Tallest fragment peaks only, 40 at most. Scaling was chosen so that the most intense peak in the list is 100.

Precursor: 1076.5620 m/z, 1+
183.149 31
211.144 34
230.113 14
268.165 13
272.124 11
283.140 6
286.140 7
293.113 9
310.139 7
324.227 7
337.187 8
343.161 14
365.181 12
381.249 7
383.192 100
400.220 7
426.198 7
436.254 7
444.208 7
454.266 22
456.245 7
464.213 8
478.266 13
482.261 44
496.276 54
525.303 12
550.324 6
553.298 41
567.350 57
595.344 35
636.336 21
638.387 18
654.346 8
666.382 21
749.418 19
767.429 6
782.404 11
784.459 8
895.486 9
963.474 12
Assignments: y2 (310.139), y9 (963.474), b2 (211.144), b3 (324.227), b4 (381.249), b5 (496.276), b6 (595.344), b7 (666.382), b8 (767.429), b9 (895.486), y4-H2O (464.213), b5-H2O (478.266), b8-H2O (749.418), a2 (183.149), a6 (567.350), a7 (638.387), internal PIG (268.165), internal GDV (272.124), internal IGD (286.140), internal GDVA (343.161), internal PIGD (383.192), internal VATQ (400.220), internal PIGDV (482.261), internal PIGDVA (553.298)
Best candidate: LPIGDVATQY
How sure: very strong
Modified residues: none | Monoisotopic mass: 1075.5550 Da | Precursor error: -0.2 ppm | Backbone bonds with an ion: 9 of 9 | Organism: Homo sapiens | Neutral mass: 1075.555 Da | Residues the ladder does not order: none

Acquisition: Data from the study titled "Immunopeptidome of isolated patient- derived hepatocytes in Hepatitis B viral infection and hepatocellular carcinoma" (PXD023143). The material is from Homo sapiens. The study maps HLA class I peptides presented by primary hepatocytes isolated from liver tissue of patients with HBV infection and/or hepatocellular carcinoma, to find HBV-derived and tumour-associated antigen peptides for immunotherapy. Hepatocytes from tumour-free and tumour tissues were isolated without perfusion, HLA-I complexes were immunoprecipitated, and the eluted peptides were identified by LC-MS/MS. The sample: extract: HLA-I bound peptides (immunoprecipitation). Digestion enzyme: none used. Instrument: Orbitrap Fusion Lumos; fragmentation: HCD.